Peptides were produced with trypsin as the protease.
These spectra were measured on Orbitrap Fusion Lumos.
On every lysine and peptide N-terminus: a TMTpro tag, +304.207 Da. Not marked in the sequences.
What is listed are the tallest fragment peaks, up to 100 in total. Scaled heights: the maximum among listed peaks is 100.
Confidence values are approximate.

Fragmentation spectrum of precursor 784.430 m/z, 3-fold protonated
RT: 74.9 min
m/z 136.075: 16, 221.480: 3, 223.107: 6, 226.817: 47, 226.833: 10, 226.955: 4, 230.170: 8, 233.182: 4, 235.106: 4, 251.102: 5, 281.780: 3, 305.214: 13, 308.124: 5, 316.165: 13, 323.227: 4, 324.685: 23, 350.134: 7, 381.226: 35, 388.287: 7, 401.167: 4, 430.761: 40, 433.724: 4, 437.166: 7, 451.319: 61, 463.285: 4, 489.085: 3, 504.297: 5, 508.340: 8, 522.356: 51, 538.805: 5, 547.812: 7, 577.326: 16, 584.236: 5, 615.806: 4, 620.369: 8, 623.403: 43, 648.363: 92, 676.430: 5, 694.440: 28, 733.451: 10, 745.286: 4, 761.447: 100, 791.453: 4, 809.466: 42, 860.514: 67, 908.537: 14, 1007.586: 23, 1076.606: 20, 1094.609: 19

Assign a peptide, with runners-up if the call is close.
- GTNAIVFSYGEVN(deam)ATAK	98%

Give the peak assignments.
[(451.319, "y1"), (522.356, "y2"), (623.403, "y3"), (694.440, "y4"), (809.466, "y5"), (908.537, "y6"), (463.285, "b2"), (577.326, "b3"), (648.363, "b4"), (761.447, "b5"), (860.514, "b6"), (1007.586, "b7"), (1094.609, "b8"), (676.430, "y4-H2O"), (791.453, "y5-H2O"), (1076.606, "b8-H2O"), (620.369, "a4"), (733.451, "a5"), (223.107, "internal-SY-CO"), (235.106, "internal-FS"), (251.102, "internal-SY"), (308.124, "internal-SYG"), (350.134, "internal-YGE"), (401.167, "internal-GEVN(deam)"), (437.166, "internal-SYGE"), (136.075, "imm. Y"), (305.214, "tag ion")]

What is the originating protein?
Large ribosomal subunit protein uL10 (rplJ, Q6MJ05), residues 85 to 101.

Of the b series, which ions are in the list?
b2, b3, b4, b5, b6, b7 and b8.

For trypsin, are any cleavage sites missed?
Zero.

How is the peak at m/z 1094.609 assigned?
The ion observed at m/z 1094.609 is b8. It represents the first 8 residues (GTNAIVFS), charge 1+.